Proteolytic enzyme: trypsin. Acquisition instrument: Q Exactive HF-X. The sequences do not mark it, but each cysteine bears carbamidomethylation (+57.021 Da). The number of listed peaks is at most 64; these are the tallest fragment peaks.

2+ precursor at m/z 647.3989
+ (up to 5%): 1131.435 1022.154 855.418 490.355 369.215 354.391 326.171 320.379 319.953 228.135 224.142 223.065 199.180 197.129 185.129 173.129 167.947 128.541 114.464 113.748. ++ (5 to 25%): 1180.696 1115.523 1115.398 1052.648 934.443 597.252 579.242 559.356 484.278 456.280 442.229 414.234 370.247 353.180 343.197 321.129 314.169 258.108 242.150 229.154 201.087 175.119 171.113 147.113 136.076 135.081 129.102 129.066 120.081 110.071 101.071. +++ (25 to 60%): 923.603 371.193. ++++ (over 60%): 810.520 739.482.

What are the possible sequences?
IGAEIAPLAAVLR (prob. 99%)

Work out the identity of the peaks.
175.119 y1 | 739.482 y7 | 370.247 y7 2+ | 810.520 y8 | 923.603 y9 | 1052.648 y10 | 1180.696 y12 | 171.113 b2 | 242.150 b3 | 371.193 b4 | 484.278 b5 | 224.142 b3-H2O | 353.180 b4-H2O | 343.197 a4 | 456.280 a5 | 101.071 internal GA-CO | 129.066 internal GA | 185.129 internal IA | 201.087 internal AE | 258.108 internal GAE | 314.169 internal AEI

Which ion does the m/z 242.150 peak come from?
m/z 242.150 is labelled b3, which refers to the first 3 residues (IGA), charge 1+.

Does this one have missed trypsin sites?
None present.

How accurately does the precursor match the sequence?
The error is +1.3 ppm relative to the theoretical m/z of 647.3981.

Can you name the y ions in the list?
y1, y7, y8, y9, y10 and y12.